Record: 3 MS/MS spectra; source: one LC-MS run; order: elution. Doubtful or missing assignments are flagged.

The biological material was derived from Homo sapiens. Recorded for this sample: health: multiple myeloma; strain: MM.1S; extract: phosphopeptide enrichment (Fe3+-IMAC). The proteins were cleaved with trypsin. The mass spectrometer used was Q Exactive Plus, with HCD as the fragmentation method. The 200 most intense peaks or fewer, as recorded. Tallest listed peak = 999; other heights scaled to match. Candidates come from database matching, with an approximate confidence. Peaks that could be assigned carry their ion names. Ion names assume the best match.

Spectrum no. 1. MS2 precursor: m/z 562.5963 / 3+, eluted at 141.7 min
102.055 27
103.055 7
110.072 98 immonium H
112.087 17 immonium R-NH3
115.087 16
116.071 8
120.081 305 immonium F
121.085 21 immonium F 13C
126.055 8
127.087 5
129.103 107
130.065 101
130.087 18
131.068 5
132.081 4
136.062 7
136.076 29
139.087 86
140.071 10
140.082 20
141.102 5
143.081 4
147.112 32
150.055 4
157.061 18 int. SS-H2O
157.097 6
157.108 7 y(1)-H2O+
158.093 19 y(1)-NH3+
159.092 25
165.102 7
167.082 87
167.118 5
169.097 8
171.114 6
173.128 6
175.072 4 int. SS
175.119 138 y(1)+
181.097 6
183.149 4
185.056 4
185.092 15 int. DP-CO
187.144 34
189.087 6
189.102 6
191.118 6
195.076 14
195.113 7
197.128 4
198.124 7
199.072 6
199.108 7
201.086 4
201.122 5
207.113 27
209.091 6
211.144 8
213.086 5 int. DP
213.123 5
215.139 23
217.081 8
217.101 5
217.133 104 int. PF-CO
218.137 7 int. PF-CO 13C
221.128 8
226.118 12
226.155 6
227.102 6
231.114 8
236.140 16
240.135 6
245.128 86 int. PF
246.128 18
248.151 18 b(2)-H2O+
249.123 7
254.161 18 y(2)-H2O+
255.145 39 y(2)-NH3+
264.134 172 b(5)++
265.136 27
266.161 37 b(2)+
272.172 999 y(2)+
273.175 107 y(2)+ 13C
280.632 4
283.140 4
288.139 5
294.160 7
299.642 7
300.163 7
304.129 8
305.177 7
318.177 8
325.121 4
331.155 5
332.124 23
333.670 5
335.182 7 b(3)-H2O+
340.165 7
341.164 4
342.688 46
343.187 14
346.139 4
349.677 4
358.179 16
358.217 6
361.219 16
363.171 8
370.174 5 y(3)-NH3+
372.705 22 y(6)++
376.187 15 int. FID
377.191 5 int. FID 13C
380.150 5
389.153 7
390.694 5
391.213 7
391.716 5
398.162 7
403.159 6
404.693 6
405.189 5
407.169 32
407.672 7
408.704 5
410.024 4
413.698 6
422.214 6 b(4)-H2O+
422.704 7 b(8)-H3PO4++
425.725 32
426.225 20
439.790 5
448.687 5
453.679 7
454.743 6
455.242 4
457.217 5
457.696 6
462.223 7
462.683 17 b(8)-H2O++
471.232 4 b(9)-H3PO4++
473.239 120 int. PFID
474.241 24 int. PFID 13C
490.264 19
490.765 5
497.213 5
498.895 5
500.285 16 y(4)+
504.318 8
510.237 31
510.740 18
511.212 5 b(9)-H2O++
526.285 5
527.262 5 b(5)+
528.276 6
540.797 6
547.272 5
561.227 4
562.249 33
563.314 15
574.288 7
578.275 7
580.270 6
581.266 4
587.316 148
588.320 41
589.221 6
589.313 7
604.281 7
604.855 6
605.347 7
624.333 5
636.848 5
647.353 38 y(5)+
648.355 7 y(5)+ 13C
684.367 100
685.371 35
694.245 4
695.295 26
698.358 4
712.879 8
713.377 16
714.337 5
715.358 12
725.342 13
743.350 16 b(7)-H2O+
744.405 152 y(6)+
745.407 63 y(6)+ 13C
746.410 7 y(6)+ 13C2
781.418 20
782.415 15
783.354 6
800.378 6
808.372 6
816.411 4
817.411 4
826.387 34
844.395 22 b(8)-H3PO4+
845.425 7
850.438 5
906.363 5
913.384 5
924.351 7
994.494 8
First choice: HKSSSSFT[+79.9663]PFIDPR 40%; or HKSSSS[+79.9663]FTPFIDPR 20%; or HKS[+79.9663]SSSFTPFIDPR 15%; or HKSSS[+79.9663]SFTPFIDPR 10%
The fragments leave the site open.
Source protein: Mitogen-activated protein kinase kinase kinase kinase 4 (MAP4K4, O95819)

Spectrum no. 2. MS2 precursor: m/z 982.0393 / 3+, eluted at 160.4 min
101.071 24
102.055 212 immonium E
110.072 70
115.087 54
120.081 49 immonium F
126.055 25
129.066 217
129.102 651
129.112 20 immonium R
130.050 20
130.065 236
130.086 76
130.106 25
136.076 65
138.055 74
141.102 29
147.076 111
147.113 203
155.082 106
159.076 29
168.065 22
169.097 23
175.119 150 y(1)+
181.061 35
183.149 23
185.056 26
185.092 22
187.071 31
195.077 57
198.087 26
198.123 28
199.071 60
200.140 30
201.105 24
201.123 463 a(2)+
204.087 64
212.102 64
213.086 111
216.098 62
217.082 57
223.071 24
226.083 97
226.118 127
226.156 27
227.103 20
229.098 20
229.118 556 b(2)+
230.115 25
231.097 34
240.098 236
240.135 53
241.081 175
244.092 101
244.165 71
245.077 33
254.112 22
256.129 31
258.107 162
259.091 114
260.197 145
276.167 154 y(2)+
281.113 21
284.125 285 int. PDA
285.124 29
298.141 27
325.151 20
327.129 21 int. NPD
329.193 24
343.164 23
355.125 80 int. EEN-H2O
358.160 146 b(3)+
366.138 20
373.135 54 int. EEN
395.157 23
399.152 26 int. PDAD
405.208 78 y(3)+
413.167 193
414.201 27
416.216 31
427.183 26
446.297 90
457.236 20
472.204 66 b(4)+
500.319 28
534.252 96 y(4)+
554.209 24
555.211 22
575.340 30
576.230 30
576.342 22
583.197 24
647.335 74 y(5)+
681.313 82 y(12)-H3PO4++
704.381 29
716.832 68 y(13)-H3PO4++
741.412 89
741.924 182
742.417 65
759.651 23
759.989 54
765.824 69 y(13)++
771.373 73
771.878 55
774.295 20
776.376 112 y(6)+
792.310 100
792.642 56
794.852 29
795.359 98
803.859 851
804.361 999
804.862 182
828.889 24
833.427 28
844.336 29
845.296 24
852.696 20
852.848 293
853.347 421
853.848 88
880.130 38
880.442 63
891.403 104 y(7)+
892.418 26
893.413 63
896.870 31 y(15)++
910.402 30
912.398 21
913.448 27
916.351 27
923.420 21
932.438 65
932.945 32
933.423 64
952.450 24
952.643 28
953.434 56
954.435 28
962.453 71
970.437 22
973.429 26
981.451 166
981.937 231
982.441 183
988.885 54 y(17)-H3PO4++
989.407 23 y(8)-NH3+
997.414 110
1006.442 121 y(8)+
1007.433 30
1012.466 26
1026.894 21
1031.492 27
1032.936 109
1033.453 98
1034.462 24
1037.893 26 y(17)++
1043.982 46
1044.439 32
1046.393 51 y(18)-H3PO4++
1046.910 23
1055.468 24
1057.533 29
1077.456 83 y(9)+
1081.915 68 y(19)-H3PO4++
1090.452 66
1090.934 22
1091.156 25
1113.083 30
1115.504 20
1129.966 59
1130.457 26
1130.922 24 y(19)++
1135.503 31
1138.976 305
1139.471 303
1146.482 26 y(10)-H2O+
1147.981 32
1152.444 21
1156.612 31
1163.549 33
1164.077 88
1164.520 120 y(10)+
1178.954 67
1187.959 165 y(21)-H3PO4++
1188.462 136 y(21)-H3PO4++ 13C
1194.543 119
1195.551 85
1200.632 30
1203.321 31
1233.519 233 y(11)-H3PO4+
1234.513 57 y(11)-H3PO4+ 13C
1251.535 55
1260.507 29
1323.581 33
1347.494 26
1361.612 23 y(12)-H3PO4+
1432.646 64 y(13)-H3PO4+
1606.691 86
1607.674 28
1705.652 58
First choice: VEENPDADS[+79.9663]DFDAKS[+79.9663]SADDEIEETR 90%; or VEENPDADS[+79.9663]DFDAKSS[+79.9663]ADDEIEETR 5%
The fragments leave the site open.
Explained intensity: 25%; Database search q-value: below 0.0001; Source protein: Nuclear speckle splicing regulatory protein 1 (NSRP1, Q9H0G5)

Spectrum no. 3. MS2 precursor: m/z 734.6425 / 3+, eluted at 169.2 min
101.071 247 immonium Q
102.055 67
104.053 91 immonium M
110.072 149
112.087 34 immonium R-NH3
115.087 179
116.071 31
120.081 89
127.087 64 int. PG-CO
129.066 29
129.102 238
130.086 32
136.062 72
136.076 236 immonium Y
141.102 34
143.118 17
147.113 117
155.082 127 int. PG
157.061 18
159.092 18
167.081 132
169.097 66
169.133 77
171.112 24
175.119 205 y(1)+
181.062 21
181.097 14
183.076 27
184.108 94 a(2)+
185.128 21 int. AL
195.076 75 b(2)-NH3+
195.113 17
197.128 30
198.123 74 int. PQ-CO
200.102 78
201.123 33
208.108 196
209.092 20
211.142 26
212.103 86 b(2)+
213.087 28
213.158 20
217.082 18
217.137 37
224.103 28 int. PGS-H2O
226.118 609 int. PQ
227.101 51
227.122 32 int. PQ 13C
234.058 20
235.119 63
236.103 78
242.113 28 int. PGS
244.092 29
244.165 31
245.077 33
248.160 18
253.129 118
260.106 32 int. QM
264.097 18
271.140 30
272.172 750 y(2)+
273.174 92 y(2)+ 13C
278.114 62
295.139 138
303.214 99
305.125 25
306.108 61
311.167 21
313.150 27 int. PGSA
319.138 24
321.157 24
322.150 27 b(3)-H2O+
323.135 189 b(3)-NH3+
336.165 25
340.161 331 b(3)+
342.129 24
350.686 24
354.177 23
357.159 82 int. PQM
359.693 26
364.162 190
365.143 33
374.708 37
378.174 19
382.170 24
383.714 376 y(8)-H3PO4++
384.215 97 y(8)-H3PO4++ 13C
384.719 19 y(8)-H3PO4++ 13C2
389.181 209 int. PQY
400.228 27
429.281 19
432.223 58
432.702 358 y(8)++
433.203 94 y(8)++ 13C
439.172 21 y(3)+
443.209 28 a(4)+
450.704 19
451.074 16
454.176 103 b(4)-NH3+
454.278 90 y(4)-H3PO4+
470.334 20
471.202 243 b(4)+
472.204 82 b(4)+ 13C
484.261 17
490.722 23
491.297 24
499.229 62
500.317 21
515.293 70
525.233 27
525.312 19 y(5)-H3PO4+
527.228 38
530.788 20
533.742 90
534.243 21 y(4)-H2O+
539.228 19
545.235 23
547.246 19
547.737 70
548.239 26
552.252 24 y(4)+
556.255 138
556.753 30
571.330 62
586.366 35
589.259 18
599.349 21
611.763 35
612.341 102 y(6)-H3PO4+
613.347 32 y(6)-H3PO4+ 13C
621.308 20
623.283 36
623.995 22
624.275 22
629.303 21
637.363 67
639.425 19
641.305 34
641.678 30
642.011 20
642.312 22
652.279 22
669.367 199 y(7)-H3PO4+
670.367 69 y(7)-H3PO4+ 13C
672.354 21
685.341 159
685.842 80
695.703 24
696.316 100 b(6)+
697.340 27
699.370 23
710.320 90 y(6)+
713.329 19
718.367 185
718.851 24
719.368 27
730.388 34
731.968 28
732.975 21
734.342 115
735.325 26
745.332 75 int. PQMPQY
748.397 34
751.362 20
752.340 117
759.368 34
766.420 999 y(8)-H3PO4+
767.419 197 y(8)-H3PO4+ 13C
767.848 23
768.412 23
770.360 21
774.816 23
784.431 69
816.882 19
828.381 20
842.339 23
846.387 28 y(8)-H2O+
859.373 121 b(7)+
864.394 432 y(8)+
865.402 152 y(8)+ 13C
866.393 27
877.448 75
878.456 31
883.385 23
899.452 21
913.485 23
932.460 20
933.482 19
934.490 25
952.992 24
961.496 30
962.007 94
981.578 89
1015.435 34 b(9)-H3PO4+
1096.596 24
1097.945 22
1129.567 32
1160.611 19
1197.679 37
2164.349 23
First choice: NPQMPQYSS[+79.9663]PQPGSALS[+79.9663]PR 75%; or NPQMPQYS[+79.9663]SPQPGSALS[+79.9663]PR 20%
The fragments leave the site open.
Source protein: AT-rich interactive domain-containing protein 1A (ARID1A, O14497)